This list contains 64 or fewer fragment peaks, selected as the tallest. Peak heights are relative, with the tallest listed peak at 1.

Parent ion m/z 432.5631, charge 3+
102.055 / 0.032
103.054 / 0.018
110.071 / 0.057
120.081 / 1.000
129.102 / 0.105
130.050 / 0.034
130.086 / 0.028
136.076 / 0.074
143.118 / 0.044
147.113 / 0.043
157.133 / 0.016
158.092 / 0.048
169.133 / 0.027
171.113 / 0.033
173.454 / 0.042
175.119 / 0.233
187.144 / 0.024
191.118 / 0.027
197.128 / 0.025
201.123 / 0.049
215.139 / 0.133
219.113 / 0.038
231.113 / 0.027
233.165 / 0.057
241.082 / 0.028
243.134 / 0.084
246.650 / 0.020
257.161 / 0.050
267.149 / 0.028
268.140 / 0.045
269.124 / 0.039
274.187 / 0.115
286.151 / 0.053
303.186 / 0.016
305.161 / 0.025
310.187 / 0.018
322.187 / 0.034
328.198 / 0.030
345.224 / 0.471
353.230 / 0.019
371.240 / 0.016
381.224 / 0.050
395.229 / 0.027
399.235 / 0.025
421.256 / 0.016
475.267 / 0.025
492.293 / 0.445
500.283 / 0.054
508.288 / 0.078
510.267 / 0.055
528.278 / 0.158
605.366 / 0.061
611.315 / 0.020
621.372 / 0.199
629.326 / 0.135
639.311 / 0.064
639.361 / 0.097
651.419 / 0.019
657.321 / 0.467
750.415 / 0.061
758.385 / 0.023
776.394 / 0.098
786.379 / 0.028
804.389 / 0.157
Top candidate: ERIEEFFAVR
Conf.: 0.99
Mods: none | Monoisotopic mass: 1294.6670 Da | Precursor error: +0.4 ppm | Explained intensity: 73% | Bonds covered: 8 of 9 | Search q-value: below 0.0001 | Precursor neutral mass: 1294.667 Da
Assigned peaks:
102.055 / 0.032 a1+
103.054 / 0.018 n/a
110.071 / 0.057 n/a
120.081 / 1.000 Imm-F
129.102 / 0.105 n/a
130.050 / 0.034 n/a
130.086 / 0.028 n/a
136.076 / 0.074 n/a
143.118 / 0.044 int(AV-CO)
147.113 / 0.043 n/a
157.133 / 0.016 n/a
158.092 / 0.048 y1-NH3+
169.133 / 0.027 n/a
171.113 / 0.033 int(AV)
173.454 / 0.042 n/a
175.119 / 0.233 y1+
187.144 / 0.024 n/a
191.118 / 0.027 b3-H2O++
197.128 / 0.025 n/a
201.123 / 0.049 n/a
215.139 / 0.133 n/a
219.113 / 0.038 int(FA)
231.113 / 0.027 n/a
233.165 / 0.057 n/a
241.082 / 0.028 n/a
243.134 / 0.084 n/a
246.650 / 0.020 y4++
257.161 / 0.050 y2-NH3+
267.149 / 0.028 n/a
268.140 / 0.045 b2-H2O+
269.124 / 0.039 b2-NH3+
274.187 / 0.115 y2+
286.151 / 0.053 b2+
303.186 / 0.016 n/a
305.161 / 0.025 n/a
310.187 / 0.018 n/a
322.187 / 0.034 n/a
328.198 / 0.030 y3-NH3+
345.224 / 0.471 y3+
353.230 / 0.019 n/a
371.240 / 0.016 a3+
381.224 / 0.050 b3-H2O+
395.229 / 0.027 n/a
399.235 / 0.025 b3+
421.256 / 0.016 n/a
475.267 / 0.025 y4-NH3+
492.293 / 0.445 y4+
500.283 / 0.054 a4+
508.288 / 0.078 n/a
510.267 / 0.055 b4-H2O+
528.278 / 0.158 b4+
605.366 / 0.061 n/a
611.315 / 0.020 n/a
621.372 / 0.199 n/a
629.326 / 0.135 a5+
639.311 / 0.064 b5-H2O+
639.361 / 0.097 y5+
651.419 / 0.019 n/a
657.321 / 0.467 b5+
750.415 / 0.061 n/a
758.385 / 0.023 n/a
776.394 / 0.098 a6+
786.379 / 0.028 b6-H2O+
804.389 / 0.157 b6+
Apparently also in the isolation window: LELSVFR, charge 2, m/z 432.25; its peaks: b2+ 243.134, y2+ 322.187, y3+ 421.256, y4+ 508.288, y5+ 621.372, y6+ 750.415

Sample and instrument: Species listed for the study: Sulfurospirillum multivorans and Sulfurospirillum cavolei NBRC 109482. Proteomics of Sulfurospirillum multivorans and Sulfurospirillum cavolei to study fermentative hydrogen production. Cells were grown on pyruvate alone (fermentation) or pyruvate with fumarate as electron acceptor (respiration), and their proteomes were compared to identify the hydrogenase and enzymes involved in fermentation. Sample details: material: cells; extract: crude extract, short SDS gel cleanup. Enzyme used for proteolysis: trypsin. Mass spectrometer: Orbitrap Fusion. Fragmentation method: HCD.